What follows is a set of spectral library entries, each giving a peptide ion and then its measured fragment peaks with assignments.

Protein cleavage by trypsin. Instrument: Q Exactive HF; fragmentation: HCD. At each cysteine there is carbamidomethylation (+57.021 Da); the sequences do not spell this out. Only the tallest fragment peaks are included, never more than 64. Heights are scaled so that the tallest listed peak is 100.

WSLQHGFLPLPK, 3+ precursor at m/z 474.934
101.071	2	Imm-Q
110.071	24	Imm-H
129.102	10	y1-H2O
130.065	28	?
132.081	31	?
147.113	11	y1
159.092	73	Imm-W
170.060	65	?
173.129	6	?
178.923	3	?
183.148	4	internal LP-CO
211.145	4	internal LP
226.155	15	y2-H2O
227.656	3	y4²⁺
244.166	100	y2
257.091	5	?
292.400	3	?
302.097	30	?
302.169	3	?
304.152	3	?
318.150	4	b5-NH3²⁺
325.160	3	?
346.664	3	b6-NH3²⁺
411.189	3	?
420.193	3	b7-NH3²⁺
454.299	26	y4
454.769	6	y8²⁺
466.241	3	internal SLQH
469.587	4	?
498.238	5	b4-NH3
509.801	3	?
510.287	4	y9-NH3²⁺
523.785	3	?
567.391	3	y5
583.306	5	?
618.858	16	y11²⁺
714.456	3	y6
771.480	23	y7
783.411	10	?
839.382	11	b7-NH3
908.529	6	y8
915.218	4	?
952.462	14	b8-NH3
993.539	4	?
Est. probability: 99%